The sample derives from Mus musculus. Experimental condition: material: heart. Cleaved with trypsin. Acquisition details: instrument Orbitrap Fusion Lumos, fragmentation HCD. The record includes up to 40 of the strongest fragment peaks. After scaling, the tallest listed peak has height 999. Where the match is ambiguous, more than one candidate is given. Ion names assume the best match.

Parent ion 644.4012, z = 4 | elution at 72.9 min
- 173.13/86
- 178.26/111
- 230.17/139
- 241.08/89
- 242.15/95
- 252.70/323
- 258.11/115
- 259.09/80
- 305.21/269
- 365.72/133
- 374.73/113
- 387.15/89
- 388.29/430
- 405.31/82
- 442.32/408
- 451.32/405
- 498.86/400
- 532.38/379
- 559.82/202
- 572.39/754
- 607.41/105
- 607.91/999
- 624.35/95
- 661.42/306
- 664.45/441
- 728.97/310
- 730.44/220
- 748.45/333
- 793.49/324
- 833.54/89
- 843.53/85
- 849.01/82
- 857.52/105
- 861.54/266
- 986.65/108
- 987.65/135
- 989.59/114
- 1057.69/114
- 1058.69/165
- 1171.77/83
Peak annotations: 241.08 -> internal EE-H2O; 242.15 -> internal LQ; 258.11 -> internal QE; 259.09 -> internal EE; 305.21 -> tag ion; 365.72 -> b4-H2O++; 374.73 -> b4++; 387.15 -> internal QEE; 405.31 -> a1; 442.32 -> y2++; 451.32 -> y1; 498.86 -> y3++; 532.38 -> b2; 559.82 -> b7++; 572.39 -> y4++; 607.91 -> y5++; 624.35 -> b8++; 661.42 -> b3; 664.45 -> y6++; 728.97 -> y7++; 730.44 -> b4-H2O; 748.45 -> b4; 793.49 -> y8++; 833.54 -> a5; 843.53 -> b5-H2O; 849.01 -> y9-NH3++; 857.52 -> y9++; 861.54 -> b5; 989.59 -> b6
Candidate peptides:
#1 K(tmtpro)VESLQEEIAFLK(tmtpro)K(tmtpro) [confident, 99%]
Precursor mass error: +5.5 ppm
Protein match: Vimentin (Vim, P20152)
Position in protein: 223-236
Species: Mus musculus
Neutral mass: 2573.576 Da